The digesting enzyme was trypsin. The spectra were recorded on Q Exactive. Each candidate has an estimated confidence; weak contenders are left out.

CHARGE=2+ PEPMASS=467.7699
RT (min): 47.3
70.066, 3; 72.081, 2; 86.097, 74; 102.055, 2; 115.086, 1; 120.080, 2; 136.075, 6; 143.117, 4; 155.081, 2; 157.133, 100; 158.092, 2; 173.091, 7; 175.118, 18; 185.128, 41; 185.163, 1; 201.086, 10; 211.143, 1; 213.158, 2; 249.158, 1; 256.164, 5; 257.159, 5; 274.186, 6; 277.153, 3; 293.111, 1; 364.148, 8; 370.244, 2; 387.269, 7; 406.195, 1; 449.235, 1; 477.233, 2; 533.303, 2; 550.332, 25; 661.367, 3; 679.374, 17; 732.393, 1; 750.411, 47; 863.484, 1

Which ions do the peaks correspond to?
y1 +R 175.12 | y2 +V 274.19 | y3 +L 387.27 | y4 +Y 550.33 | y5 +E 679.37 | y6 +A 750.41 | b2 +AL 185.13 | b3 +A 256.16 | y1-NH3 158.09 | y2-NH3 257.16 | y3-NH3 370.24 | y4-NH3 533.30 | a2 157.13 | internal AE-CO 173.09 | internal LV-CO 185.16 | internal AE 201.09 | internal LV 213.16 | internal YL-CO 249.16 | internal YL 277.15 | internal EY 293.11 | internal AEY 364.15 | internal EYL 406.20 | internal LAEY 477.23 | imm V 72.08 | imm L/I 86.10 | imm E 102.06 | imm Y 136.08

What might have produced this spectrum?
ALAEYLVR
ID confidence: confident

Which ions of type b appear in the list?
b2 and b3.

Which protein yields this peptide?
Lipoprotein (NITMOv2_1176, A0A0K2GAH5), residues 92 to 99.

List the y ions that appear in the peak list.
y1, y2, y3, y4, y5 and y6.